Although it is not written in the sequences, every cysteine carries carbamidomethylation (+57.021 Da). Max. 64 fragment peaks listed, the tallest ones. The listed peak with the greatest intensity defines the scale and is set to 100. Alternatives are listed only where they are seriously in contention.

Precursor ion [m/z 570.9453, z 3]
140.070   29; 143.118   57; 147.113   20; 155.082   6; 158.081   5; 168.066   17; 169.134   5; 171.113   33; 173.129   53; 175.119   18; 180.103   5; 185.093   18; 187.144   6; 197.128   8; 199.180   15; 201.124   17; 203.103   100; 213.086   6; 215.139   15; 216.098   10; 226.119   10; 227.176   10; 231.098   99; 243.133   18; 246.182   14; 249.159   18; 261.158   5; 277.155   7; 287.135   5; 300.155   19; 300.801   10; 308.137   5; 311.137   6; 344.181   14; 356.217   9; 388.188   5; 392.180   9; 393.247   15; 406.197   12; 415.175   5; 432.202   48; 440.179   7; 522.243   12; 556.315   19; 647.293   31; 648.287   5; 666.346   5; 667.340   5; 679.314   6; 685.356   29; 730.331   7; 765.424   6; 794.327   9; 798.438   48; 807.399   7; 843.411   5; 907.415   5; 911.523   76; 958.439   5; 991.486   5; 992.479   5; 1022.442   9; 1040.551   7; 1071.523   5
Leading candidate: GLELYLDLM(ox)SQPCR
Certainty: confident
Modifications: oxidation on M9
Elemental formula: C73H119N19O24S2
Calculated mass: 1709.8117 Da
Precursor mass error: +1.4 ppm
Cleavages seen: 8 of 13
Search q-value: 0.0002
Order not shown by the fragments: G1-L2, L4-L6, S10-Q11, P12-C13
Ions assigned: 143.12 = a2 | 432.20 = y3 | 171.11 = b2 | 647.29 = y5 | 300.16 = b3 | 175.12 = y1 | 406.20 = internal ELY | 794.33 = y6 | 392.18 = internal YLD | 356.22 = internal LEL | 1022.44 = y8 | 730.33 = y6-CH4SO | 415.18 = y3-NH3 | 388.19 = internal ELY-H2O | 958.44 = y8-CH4SO | 907.42 = y7 | 1071.52 = y9-CH4SO | 843.41 = y7-CH4SO
Likely co-fragmented peptide: TELLEYFVK, charge 2, m/z 571.31; its peaks: 147.11 = y1 | 231.10 = b2 | 246.18 = y2 | 344.18 = b3 | 393.25 = y3 | 556.32 = y4 | 685.36 = y5 | 798.44 = y6 | 911.52 = y7

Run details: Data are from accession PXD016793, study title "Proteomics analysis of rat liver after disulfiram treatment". Source species: Rattus norvegicus. Conditions of this sample: strain: Sprague-Dawley; material: liver; treatment: disulfiram; dose: 100 mg/kg body weight; medium: standard diet; time: 12 weeks. Digestion protease: trypsin. MS/MS on Q Exactive, fragmentation by HCD.